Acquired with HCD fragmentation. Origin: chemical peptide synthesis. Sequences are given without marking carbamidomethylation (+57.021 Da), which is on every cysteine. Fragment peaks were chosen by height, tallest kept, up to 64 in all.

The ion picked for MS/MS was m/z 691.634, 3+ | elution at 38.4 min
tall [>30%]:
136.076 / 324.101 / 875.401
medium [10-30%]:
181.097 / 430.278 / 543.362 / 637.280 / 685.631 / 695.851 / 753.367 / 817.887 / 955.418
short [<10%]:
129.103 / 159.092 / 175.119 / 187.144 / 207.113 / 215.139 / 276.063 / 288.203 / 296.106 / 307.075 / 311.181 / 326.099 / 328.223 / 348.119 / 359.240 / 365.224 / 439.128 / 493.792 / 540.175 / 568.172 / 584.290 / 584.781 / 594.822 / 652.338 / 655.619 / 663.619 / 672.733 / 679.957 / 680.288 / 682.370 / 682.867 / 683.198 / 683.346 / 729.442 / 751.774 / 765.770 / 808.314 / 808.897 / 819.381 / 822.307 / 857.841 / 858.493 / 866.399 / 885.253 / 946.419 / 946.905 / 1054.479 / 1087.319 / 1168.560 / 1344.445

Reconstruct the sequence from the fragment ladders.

The precursor, m/z 691.634 with charge state 3+, has neutral mass 2071.880 Da.

y series, read from the C-terminus, starting from water plus a proton (19.018):
y1 175.119: +156.101 = R
y2 288.203: +113.084 = L/I
y3 359.240: +71.037 = A
y4 430.278: +71.038 = A
y5 543.362: +113.084 = L/I
y6 729.442: +186.080 = W
y7 858.493: +129.051 = E
From the final y ion to the whole peptide (MH+): 1214.39 = a gap, left open

Stepping through the b ions from the N-terminus, beginning from a proton (1.007):
b2 324.101: +323.094 = a gap that fits C(+57.02) + Y (order open)
b3 439.128: +115.027 = D
b4 568.172: +129.044 = E
b5 683.198: +115.026 = D
b7 885.253: +202.055 = a gap that fits D + S (order open)
b9 1087.319: +202.066 = a gap that fits A + M, or D + S (order open)
b11 1344.445: +257.126 = a gap that fits A + W, or E + K (order open)

Given the precursor mass, the b ion at 1087.319 and the y ion at 858.493 break bonds that are 128.08 apart: K

The steps fix [323.094]DED[202.055][202.066]KEWLAALR, where a mass stands for residues that they leave open. Each L may be isoleucine.

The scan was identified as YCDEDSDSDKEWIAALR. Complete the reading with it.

323.094: YC[+57.0215], 323.094 by calculation
202.055: SD, 202.059 by calculation
202.066: SD, 202.059 by calculation
Calculated mass 2071.879 Da; observed 2071.880 Da.

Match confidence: confident, 99%
Fragment assignments: 136.076 is immonium Y, 159.092 is immonium W, 175.119 is y(1), 276.063 is int CD, 288.203 is y(2), 296.106 is a(2), 324.101 is b(2), 359.240 is y(3), 365.224 is y(6)++, 430.278 is y(4), 439.128 is b(3), 493.792 is y(8)++, 540.175 is a(4), 543.362 is y(5), 568.172 is b(4), 594.822 is y(10)++, 637.280 is y(16)+++, 652.338 is y(11)++, 672.733 is b(11)++, 683.198 is b(5), 685.631 is precursor-H2O+++, 695.851 is y(12)++, 729.442 is y(6), 753.367 is y(13)++, 765.770 is b(12)++, 817.887 is y(14)++, 822.307 is b(13)++, 858.493 is y(7), 866.399 is y(15)-H2O++, 875.401 is y(15)++, 885.253 is b(7), 946.419 is y(16)-H2O++, 946.905 is y(16)-NH3++, 955.418 is y(16)++, 1087.319 is b(9), 1344.445 is b(11)